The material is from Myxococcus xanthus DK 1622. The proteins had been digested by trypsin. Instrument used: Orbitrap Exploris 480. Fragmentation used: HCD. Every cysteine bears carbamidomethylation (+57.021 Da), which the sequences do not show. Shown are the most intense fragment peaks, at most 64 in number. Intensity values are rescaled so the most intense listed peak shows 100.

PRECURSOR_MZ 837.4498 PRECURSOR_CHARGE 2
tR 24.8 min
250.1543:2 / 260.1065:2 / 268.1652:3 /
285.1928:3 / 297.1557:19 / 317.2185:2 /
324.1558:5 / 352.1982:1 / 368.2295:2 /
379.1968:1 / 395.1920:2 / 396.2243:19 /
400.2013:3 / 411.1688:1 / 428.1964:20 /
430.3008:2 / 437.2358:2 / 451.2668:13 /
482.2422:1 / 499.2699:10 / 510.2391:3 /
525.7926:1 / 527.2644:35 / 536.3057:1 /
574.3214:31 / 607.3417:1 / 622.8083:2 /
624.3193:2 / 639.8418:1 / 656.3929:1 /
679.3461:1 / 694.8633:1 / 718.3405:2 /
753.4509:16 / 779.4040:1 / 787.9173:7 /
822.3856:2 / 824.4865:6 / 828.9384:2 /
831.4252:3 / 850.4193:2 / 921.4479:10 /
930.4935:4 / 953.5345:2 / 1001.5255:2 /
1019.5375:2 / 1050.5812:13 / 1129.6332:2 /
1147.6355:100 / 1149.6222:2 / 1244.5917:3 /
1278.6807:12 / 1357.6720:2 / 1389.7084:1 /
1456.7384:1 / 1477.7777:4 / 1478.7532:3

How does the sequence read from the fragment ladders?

The neutral mass is 1672.885 Da for the 2+ precursor at m/z 837.4498.

In the y series, reading runs from the C-terminus and begins at water plus a proton (19.018):
y 317.2185: +298.2007 = a gap of unknown composition
y 430.3008: +113.0823 = L/I
y 656.3929: +226.0921 = a gap, perhaps E + P
y 753.4509: +97.0580 = P
y 824.4865: +71.0356 = A
y 953.5345: +129.0480 = E
y 1050.5812: +97.0467 = P
y 1147.6355: +97.0543 = P
y 1278.6807: +131.0452 = M
y 1477.7777: +199.0970 = a gap, perhaps A + Q
From the last y ion up to MH+: 196.11 = a gap, perhaps P + V

For the b series, read from the N-terminus and start from a proton (1.007):
b 268.1652: +267.1579 = a gap of unknown composition
b 396.2243: +128.0591 = Q
b 527.2644: +131.0401 = M
b 624.3193: +97.0549 = P
b 850.4193: +226.1000 = a gap, perhaps E + P
b 921.4479: +71.0286 = A
b 1244.5917: +323.1438 = a gap, perhaps H + W
b 1357.6720: +113.0803 = L/I
b 1456.7384: +99.0664 = V
What is left from the last b ion to MH+ less water: 199.14 = a gap, perhaps A + K

Across the two ladders, b 268.1652 to the complement of y 1477.7777: 71.04 = A

From these steps alone: [gap 196.11]AQMPPEAP[gap 226.0921]LV[gap 199.14]. Any L could be I.

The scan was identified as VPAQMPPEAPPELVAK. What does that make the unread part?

196.11: VP, 196.121 by calculation
226.0921: PE, 226.095 by calculation
199.14: AK, 199.132 by calculation
The whole peptide comes to 1672.886 Da, against 1672.885 measured.

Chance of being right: 99%
Explained peaks: y(3) (317.2185), y(4) (430.3008), y(6) (656.3929), y(7) (753.4509), y(8) (824.4865), y(9) (953.5345), y(10) (1050.5812), y(10)++ (525.7926), y(11) (1147.6355), y(11)++ (574.3214), y(12) (1278.6807), y(12)++ (639.8418), y(14) (1477.7777), y(15)++ (787.9173), b(3) (268.1652), b(4) (396.2243), b(5) (527.2644), b(6) (624.3193), b(8) (850.4193), b(9) (921.4479), b(12) (1244.5917), b(13) (1357.6720), b(14) (1456.7384), y(11)-H2O (1129.6332), y(13)-NH3 (1389.7084), y(13)-H2O++ (694.8633), y(15)-NH3++ (779.4040), b(3)-H2O (250.1543), b(4)-NH3 (379.1968), b(5)-NH3 (510.2391), a(4) (368.2295), a(5) (499.2699), p-NH3++ (828.9384), internal QM (260.1065), internal PAQ (297.1557), internal PPE (324.1558), internal PPEA (395.1920), internal PAQM (428.1964), internal PPEL (437.2358), internal PPELV (536.3057), internal PPELVA (607.3417)